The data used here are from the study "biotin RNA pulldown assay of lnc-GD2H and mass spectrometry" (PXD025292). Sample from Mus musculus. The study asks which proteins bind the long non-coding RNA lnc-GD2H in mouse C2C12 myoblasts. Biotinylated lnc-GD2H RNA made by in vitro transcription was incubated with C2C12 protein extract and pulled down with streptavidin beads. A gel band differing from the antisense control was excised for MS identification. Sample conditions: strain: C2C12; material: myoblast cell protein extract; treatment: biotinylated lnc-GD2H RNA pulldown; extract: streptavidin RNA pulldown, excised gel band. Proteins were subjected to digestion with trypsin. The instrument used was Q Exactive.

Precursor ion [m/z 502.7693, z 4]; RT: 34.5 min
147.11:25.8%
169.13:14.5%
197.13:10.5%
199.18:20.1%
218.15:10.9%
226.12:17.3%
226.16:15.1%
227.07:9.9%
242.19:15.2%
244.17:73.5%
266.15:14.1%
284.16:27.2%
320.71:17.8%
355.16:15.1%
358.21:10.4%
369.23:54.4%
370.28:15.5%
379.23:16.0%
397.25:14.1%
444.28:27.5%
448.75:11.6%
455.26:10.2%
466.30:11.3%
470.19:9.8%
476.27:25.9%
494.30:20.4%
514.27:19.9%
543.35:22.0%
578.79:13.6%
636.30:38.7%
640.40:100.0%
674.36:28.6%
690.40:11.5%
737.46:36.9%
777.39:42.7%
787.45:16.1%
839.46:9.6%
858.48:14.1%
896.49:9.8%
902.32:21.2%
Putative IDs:
- KLKPQEN[+0.9840]GMEDPPVSLPK, probability 95%
PTMs: deamidation on N7 | Monoisotopic mass: 2007.0347 Da | Error: +6.7 ppm | From protein: Nucleolar protein 56 (Nop56, Q9D6Z1) | Residues: 483-500 | Taxon: Mus musculus | Precursor neutral mass: 2007.048 Da | Order not fixed by the main ion series: K1-L2, P4-N7, S15-L16
Interpreted peaks: 147.11 y1; 169.13 internal PV-CO; 197.13 internal PV; 226.12 internal PQ; 226.16 y2-H2O; 242.19 b2; 244.17 y2; 266.15 internal PVS-H2O; 284.16 internal PVS; 320.71 y6^2; 355.16 internal PQE; 369.23 y7^2; 370.28 b3; 397.25 internal PVSL; 444.28 y4; 448.75 b8^2; 470.19 internal PQEN[+0.9840]; 494.30 internal PPVSL; 514.27 b9^2; 543.35 y5; 578.79 b10^2; 636.30 b11^2; 640.40 y6; 737.46 y7; 839.46 b7; 896.49 b8